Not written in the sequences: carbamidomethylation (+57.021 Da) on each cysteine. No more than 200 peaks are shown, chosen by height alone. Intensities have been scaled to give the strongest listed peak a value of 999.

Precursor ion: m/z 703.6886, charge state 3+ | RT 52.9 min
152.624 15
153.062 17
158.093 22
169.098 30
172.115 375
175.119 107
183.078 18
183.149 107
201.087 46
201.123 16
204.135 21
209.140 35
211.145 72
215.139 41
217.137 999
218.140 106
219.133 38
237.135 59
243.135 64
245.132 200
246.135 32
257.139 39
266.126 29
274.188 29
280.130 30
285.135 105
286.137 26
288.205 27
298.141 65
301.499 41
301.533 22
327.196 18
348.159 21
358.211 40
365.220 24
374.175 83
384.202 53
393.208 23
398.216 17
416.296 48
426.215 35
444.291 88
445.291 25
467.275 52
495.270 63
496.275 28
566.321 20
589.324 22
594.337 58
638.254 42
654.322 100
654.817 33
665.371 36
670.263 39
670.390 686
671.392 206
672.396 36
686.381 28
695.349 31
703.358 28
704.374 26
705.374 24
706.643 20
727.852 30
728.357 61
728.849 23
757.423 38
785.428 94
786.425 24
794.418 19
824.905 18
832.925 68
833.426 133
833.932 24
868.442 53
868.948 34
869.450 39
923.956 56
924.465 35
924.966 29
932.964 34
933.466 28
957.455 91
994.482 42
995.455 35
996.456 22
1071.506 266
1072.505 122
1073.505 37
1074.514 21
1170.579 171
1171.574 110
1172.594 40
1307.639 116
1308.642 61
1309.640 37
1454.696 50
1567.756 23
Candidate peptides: {"MIEAPIFHVNGDDPEAVVR": 0.99}
PTMs: none
Precursor error: +3.7 ppm
Explained intensity: 77%
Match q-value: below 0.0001
Order taken from the database: M1-I2, P5-I6, G11-D12, P14-E15, A16-V17
Assignments: 175.119 (y_1), 274.188 (y_2), 444.291 (y_4), 670.390 (y_6), 393.208 (y_7(2+)), 957.455 (y_9), 1071.506 (y_10), 1170.579 (y_11), 1307.639 (y_12), 654.322 (y_12(2+)), 1454.696 (y_13), 727.852 (y_13(2+)), 832.925 (y_15(2+)), 868.442 (y_16(2+)), 932.964 (y_17(2+)), 245.132 (b_2), 374.175 (b_3), 158.093 (y_1-NH3), 384.202 (y_7-H2O(2+)), 923.956 (y_17-H2O(2+)), 217.137 (a_2), 169.098 (int. AP), 183.078 (int. EA-H2O), 183.149 (int. PI-CO), 201.087 (int. EA), 209.140 (int. HV-CO), 211.145 (int. PI), 215.139 (int. IE-CO), 237.135 (int. HV), 243.135 (int. IE), 257.139 (int. FH-CO), 280.130 (int. EAP-H2O), 285.135 (int. FH), 298.141 (int. EAP), 358.211 (int. PIF), 398.216 (int. IFH), 495.270 (int. PIFH), 496.275 (int. PEAVV), 594.337 (int. PIFHV), 218.140 (a_2 13C), 246.135 (b_2 13C), 286.137 (int. FH 13C), 445.291 (y_4 13C), 671.392 (y_6 13C), 672.396 (y_6 13C2), 833.426 (y_15(2+) 13C), 833.932 (y_15(2+) 13C2), 868.948 (y_16(2+) 13C), 869.450 (y_16(2+) 13C2), 924.465 (y_17-H2O(2+) 13C), 924.966 (y_17-H2O(2+) 13C2), 933.466 (y_17(2+) 13C), 1072.505 (y_10 13C), 1073.505 (y_10 13C2), 1074.514 (y_10 13C3), 1171.574 (y_11 13C), 1308.642 (y_12 13C), 1309.640 (y_12 13C2)

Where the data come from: Species sampled: Streptomyces peucetius subsp. caesius. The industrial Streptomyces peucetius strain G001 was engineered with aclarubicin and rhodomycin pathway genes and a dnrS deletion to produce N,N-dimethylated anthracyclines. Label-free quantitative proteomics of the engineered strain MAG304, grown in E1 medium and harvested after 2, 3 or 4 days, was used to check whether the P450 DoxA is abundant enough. The proteins were cleaved with trypsin. The instrument in this experiment was Q Exactive HF; ions were fragmented by HCD.